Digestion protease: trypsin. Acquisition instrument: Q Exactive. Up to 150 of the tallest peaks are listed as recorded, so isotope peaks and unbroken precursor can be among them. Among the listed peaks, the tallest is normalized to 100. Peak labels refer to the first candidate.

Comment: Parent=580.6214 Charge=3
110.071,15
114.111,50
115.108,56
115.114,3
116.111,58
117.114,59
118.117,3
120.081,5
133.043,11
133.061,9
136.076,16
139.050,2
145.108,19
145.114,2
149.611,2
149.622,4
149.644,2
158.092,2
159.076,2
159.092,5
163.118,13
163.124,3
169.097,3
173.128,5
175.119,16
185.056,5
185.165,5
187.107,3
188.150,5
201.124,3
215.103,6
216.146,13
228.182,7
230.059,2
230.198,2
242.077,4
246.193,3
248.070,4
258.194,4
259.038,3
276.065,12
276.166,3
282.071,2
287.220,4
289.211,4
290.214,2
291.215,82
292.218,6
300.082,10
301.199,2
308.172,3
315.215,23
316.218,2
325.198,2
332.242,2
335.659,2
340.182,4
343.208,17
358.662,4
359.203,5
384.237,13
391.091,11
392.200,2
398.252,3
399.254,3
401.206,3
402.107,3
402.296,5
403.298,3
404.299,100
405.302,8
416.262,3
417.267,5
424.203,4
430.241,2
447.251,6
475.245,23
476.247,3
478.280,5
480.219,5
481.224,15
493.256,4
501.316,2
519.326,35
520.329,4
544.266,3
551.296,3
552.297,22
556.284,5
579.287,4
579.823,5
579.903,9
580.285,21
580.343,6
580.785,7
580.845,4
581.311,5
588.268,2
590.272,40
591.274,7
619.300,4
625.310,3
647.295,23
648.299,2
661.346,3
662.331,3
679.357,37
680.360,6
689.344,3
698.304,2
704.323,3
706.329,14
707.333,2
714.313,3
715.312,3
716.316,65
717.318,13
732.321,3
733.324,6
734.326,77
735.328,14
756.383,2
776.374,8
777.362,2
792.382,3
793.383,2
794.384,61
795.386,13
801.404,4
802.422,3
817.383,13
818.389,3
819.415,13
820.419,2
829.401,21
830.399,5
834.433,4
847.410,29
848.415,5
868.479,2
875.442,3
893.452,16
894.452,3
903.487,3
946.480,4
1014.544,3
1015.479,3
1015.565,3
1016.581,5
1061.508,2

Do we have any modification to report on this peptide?
Reportable modification: yes; an iTRAQ 4-plex tag on the N-terminus, carbamidomethylation on C3, deamidation on N4, carbamidomethylation on C10 and an iTRAQ 4-plex tag on K13.

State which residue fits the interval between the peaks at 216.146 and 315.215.
Peak-to-peak difference 99.069; matches valine (V), residue mass 99.068.

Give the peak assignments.
291.215	y1 +K[+144.1021]
404.299	y2 +L
519.326	y3 +D
679.357	y4 +C[+57.0215]
340.182	y4^2+
794.384	y5 +D
893.452	y6 +V
216.146	b1 +[+144.1021]-A
315.215	b2 +V
475.245	b3 +C[+57.0215]
590.272	b4 +N[+0.9840]
647.295	b5 +G
734.326	b6 +S
847.410	b7 +L
946.480	b8 +V
1061.508	b9 +D
501.316	y3-H2O
661.346	y4-H2O
662.331	y4-NH3
776.374	y5-H2O
777.362	y5-NH3
875.442	y6-H2O
704.323	y11-H2O^2+
716.316	b6-H2O
829.401	b7-H2O
188.150	a1
287.220	a2
447.251	a3
619.300	a5
706.329	a6
819.415	a7
173.128	internal-SL-CO
187.107	internal-VD-CO
201.124	internal-SL
215.103	internal-VD
248.070	internal-C[+57.0215]N[+0.9840]-CO
276.065	internal-C[+57.0215]N[+0.9840]
391.091	internal-DC[+57.0215]D
133.043	immonium C(cam)
145.108	intact tag
114.111	reporter
115.108	reporter
115.114	reporter
116.111	reporter
117.114	reporter
118.117	reporter isotope
292.218	y1 isotope
316.218	b2 isotope
405.302	y2 isotope
476.247	b3 isotope
520.329	y3 isotope
591.274	b4 isotope
648.299	b5 isotope
680.360	y4 isotope
707.333	a6 isotope
717.318	b6-H2O isotope
735.328	b6 isotope
795.386	y5 isotope
820.419	a7 isotope
830.399	b7-H2O isotope
848.415	b7 isotope
894.452	y6 isotope

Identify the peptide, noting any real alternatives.
* [+144.1021]-AVC[+57.0215]N[+0.9840]GSLVDC[+57.0215]DLK[+144.1021], very high

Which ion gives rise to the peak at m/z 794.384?
The peak at m/z 794.384 belongs to y5, i.e. the last 5 residues (DCDLK), charge 1+.

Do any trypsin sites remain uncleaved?
The peptide contains none.

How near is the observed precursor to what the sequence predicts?
Taking 580.6231 as the calculated m/z, the error equals -2.9 ppm.

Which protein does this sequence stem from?
Inactive ribonuclease-like protein 10 (Rnase10, E9QPU5), residues 181 to 193.